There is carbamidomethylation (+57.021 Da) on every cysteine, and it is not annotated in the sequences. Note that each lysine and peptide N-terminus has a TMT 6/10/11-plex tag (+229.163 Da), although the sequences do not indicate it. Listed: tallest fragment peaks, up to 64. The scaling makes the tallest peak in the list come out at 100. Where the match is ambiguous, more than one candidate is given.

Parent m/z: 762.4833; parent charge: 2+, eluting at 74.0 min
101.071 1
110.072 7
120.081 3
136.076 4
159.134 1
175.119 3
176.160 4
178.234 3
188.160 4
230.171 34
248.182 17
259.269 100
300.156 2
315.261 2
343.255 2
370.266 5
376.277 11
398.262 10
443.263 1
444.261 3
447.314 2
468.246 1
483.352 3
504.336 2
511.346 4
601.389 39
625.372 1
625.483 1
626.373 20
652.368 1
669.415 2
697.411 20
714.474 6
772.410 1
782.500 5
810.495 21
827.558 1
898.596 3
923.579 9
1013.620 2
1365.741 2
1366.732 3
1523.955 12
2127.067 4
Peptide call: PAIDAIIPGAK - firm
Mods: only the fixed ones
Formula: C65[13C]8H124N14[15N]2O18
Theoretical neutral mass: 1522.9489 Da
Matched intensity: 55%
Cleavages seen: 9 of 10
Source protein: Uncharacterized oxidoreductase YccK (yccK, P46905)
Location: 271-281
Observed mass: 1522.952 Da
Order taken from the database: P1-A2
Annotation: 230.171 (whole tag); 300.156 (AID internal); 370.266 (a2); 376.277 (y1); 398.262 (b2); 447.314 (y2); 483.352 (a3); 504.336 (y3); 511.346 (b3); 601.389 (y4); 626.373 (b4); 669.415 (a5); 697.411 (b5); 714.474 (y5); 782.500 (a6); 810.495 (b6); 827.558 (y6); 898.596 (y7); 923.579 (b7); 1013.620 (y8); 1523.955 (precursor)

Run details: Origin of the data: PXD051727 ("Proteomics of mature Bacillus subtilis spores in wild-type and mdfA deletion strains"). The analysed material came from Bacillus subtilis PY79. The sample: strain: PY79; material: mature spores; extract: high pH reversed-phase peptide fraction; fraction: 6. The digest was prepared with trypsin. Which instrument? Orbitrap Fusion.